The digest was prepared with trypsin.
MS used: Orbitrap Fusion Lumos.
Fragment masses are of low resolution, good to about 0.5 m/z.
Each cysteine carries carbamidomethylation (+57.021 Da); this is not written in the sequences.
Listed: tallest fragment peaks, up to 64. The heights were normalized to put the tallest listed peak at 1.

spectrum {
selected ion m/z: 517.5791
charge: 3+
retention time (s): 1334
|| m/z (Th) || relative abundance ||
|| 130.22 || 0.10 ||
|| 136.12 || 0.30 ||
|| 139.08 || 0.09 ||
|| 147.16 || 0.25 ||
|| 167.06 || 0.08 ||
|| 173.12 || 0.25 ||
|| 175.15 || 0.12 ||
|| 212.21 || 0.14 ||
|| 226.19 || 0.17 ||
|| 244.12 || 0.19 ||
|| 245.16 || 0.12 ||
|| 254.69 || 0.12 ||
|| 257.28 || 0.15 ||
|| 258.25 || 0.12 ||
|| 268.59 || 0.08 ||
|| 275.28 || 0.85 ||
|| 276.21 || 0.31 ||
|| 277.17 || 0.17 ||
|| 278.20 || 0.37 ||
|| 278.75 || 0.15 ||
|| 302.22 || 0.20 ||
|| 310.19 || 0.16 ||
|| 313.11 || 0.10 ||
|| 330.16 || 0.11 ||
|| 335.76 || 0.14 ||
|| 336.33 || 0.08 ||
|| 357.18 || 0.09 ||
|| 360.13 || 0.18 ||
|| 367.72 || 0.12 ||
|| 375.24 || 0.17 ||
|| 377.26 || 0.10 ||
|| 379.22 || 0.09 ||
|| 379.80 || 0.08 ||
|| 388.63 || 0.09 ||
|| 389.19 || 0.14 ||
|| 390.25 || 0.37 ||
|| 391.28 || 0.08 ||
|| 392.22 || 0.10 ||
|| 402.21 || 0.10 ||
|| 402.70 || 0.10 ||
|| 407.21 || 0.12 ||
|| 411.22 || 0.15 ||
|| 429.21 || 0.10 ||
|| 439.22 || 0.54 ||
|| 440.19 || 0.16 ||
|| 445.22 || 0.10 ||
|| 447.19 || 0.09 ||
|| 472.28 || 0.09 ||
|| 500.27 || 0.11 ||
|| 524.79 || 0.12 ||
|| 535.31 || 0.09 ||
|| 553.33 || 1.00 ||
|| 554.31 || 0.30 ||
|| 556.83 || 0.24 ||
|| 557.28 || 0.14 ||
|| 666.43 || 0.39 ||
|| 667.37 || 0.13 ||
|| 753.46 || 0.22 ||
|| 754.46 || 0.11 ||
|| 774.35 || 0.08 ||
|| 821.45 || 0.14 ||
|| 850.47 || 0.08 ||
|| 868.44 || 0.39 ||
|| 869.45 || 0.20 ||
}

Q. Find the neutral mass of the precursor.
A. 1549.715 Da = 3 × (m/z − 1.00728).

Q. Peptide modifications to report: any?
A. Yes, this peptide has oxidation on M1 and oxidation on M5.

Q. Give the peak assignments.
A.
immonium Y 136.12
y1 147.16
y2-H2O 257.28
y2 275.28
y6 2+ 377.26
y3 390.25
y3 iso1 391.28
a3 411.22
b3 439.22
b3 iso1 440.19
y4-H2O 535.31
y4 553.33
y4 iso1 554.31
y9 2+ 556.83
y5 666.43
y5 iso1 667.37
y6 753.46
y6 iso1 754.46
y7-H2O 850.47
y7 868.44
y7 iso1 869.45

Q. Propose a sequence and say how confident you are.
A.
1. M[+15.9949]KYPM[+15.9949]DSIYDKK, near certain

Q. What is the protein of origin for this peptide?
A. Putative ribosomal protein uS2-like (rps2-2, Q8HUH1), residues 78 to 89; it is shared, with other genes numbering 1.

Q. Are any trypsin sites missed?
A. Missed after K2 and K11; count 2.

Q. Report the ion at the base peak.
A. m/z 553.33 = y4; the last 4 residues (YDKK), charge 1+.

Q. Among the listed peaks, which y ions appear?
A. y1, y2, y3, y4, y5, y6, y7 and y9.